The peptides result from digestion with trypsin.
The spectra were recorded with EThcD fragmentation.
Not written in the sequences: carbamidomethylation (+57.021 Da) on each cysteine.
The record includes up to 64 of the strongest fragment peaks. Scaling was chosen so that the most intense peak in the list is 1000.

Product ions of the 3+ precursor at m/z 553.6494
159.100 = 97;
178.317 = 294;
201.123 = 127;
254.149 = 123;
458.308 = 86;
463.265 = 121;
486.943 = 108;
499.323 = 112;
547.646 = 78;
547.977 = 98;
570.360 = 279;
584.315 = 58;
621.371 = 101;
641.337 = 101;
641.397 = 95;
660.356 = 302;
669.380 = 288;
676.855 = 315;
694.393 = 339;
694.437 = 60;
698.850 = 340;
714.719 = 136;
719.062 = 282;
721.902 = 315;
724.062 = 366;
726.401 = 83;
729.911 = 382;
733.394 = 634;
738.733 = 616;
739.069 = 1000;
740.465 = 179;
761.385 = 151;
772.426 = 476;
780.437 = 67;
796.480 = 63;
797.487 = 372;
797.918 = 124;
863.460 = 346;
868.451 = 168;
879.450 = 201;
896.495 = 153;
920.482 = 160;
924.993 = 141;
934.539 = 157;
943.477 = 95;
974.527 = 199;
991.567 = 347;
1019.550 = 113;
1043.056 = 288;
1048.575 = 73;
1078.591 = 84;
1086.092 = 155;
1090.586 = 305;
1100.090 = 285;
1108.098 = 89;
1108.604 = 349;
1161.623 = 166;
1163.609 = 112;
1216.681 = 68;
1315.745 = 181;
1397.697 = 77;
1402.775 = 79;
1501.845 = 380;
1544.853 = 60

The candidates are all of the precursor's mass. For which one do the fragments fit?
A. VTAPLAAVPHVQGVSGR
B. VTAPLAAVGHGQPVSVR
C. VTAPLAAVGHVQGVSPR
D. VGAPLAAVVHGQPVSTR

Option B. Tally of matched b, y, c and z ions: 16 for A, 25 for B, 20 for C and 4 for D.

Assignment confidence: confident
Peaks accounted for: 694.393 is y14(2+), 463.265 is y14(3+), 729.911 is y15(2+) +A, 486.943 is y15(3+), 780.437 is y16(2+) +T, 159.100 is z1 +R, 669.380 is z6, 726.401 is z7 +G, 863.460 is z8 +H, 920.482 is z9 +G, 1019.550 is z10 +V, 1090.586 is z11 +A, 1161.623 is z12 +A, 721.902 is z15(2+) +APL, 772.426 is z16(2+) +T, 201.123 is b2 +VT, 499.323 is c5, 570.360 is c6 +A, 641.397 is c7 +A, 740.465 is c8 +V, 797.487 is c9 +G, 934.539 is c10 +H, 991.567 is c11 +G, 1216.681 is c13 +QP, 1315.745 is c14 +V, 1402.775 is c15 +S, 1501.845 is c16 +V, 1544.853 is z16+H, 254.149 is b3-H2O, 796.480 is c9-H, 547.646 is precursor-H2O(3+), 547.977 is precursor-NH3(3+)